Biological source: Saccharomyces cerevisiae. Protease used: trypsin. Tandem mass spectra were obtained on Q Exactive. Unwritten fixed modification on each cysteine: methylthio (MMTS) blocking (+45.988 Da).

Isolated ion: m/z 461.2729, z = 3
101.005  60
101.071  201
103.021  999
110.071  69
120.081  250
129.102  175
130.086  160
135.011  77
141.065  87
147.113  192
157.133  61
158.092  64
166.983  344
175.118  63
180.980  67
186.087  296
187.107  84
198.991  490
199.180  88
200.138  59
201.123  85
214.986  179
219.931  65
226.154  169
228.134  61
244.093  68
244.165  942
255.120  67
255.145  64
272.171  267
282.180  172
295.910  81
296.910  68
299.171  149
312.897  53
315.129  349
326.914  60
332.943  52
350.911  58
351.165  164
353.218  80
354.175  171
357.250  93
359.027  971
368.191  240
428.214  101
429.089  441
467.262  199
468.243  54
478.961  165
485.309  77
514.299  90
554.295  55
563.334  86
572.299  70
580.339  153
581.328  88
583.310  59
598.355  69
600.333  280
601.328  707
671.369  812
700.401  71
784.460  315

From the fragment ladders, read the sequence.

The neutral mass calculated from the precursor m/z 461.2729 and charge 3+ is 1380.797 Da.

y ions, from the C-terminus, starting at water plus a proton (19.018):
y1 147.113: +128.095 = K
y2 244.165: +97.052 = P
y3 357.250: +113.085 = L/I
y4 485.309: +128.059 = Q
y5 600.333: +115.024 = D
y6 671.369: +71.036 = A
y7 784.460: +113.091 = L/I
Last y ion to whole peptide (MH+): 597.34 = a gap of unknown composition

In the b series, reading runs from the N-terminus and begins at a proton (1.007):
b2 186.087: +185.080 = a gap that may be A + N, or G + Q (this step gives no order)
b3 299.171: +113.084 = L/I
b 598.355: +299.184 = a gap of unknown composition

These steps get as far as <gap 185.080>L<gap 299.184>LADQLPK, leaving the gaps open. Read L as L or I.

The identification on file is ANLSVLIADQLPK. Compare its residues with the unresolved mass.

AN weighs 185.080, for the gap of 185.080.
SVL weighs 299.185, for the gap of 299.184.
Peptide mass: 1380.798 Da (calculated).

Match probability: 0.99
Fragment ions:
ion	m/z
imm. Q	101.071
y1-H2O	129.102
y1-NH3	130.086
y1	147.113
a2	158.092
b2	186.087
y2-H2O	226.154
y2	244.165
b3	299.171
internal-ADQ	315.129
y3	357.250
b4-H2O	368.191
internal-IADQ	428.214
b5-H2O	467.262
b5-NH3	468.243
y4	485.309
b6-H2O	580.339
b6-NH3	581.328
y5-NH3	583.310
b6	598.355
y5	600.333
y6	671.369
y7	784.460